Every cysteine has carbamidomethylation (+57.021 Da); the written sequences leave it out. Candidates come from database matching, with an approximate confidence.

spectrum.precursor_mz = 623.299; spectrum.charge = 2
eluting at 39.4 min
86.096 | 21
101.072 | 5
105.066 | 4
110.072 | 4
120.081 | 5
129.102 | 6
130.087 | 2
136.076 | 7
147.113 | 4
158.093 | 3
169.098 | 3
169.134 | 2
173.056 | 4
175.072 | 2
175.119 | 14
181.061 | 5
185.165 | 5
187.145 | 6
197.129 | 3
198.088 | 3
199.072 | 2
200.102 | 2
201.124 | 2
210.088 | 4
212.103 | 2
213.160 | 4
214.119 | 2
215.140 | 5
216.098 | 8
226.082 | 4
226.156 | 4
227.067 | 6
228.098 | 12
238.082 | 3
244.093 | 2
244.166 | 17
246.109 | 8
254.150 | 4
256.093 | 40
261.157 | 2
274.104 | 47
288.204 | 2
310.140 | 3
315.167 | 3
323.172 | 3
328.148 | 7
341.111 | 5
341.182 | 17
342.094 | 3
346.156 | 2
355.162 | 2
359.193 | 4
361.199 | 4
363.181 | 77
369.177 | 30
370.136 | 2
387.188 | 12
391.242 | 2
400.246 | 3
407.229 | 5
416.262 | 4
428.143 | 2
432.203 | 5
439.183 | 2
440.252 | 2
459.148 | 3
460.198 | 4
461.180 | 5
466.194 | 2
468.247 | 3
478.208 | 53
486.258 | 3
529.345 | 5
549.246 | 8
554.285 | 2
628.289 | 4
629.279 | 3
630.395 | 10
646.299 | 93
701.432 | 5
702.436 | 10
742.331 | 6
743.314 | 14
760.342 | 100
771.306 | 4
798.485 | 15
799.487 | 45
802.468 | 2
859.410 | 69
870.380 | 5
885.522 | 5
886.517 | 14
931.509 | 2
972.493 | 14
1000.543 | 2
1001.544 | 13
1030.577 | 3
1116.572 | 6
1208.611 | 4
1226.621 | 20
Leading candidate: DGTLVNPAN[+0.9840]GMR - almost certain
Mods: deamidation on N9
Precursor neutral mass: 1244.583 Da
Stretches of unproven order: D1-G2, G10-M11
Assigned peaks: [(86.096, "L/I immonium"), (158.093, "y1-NH3"), (169.098, "internal-PA"), (173.056, "b2"), (175.119, "y1"), (185.165, "internal-LV-CO"), (187.145, "internal-TL-CO"), (197.129, "internal-TL-H2O"), (212.103, "internal-NP"), (213.160, "internal-LV"), (214.119, "internal-VN"), (215.140, "internal-TL"), (244.093, "internal-AN[+0.9840]G"), (246.109, "a3"), (256.093, "b3-H2O"), (274.104, "b3"), (346.156, "y3-NH3"), (359.193, "a4"), (363.181, "y3"), (369.177, "b4-H2O"), (387.188, "b4"), (460.198, "y4-H2O"), (461.180, "y4-NH3"), (468.247, "b5-H2O"), (478.208, "y4"), (486.258, "b5"), (549.246, "y5"), (629.279, "y6-NH3"), (646.299, "y6"), (743.314, "y7-NH3"), (760.342, "y7"), (859.410, "y8"), (972.493, "y9")]

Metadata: The sample: organism: Treponema phagedenis; material: cell pellet. Protease used: trypsin. The mass spectrometer was Q Exactive.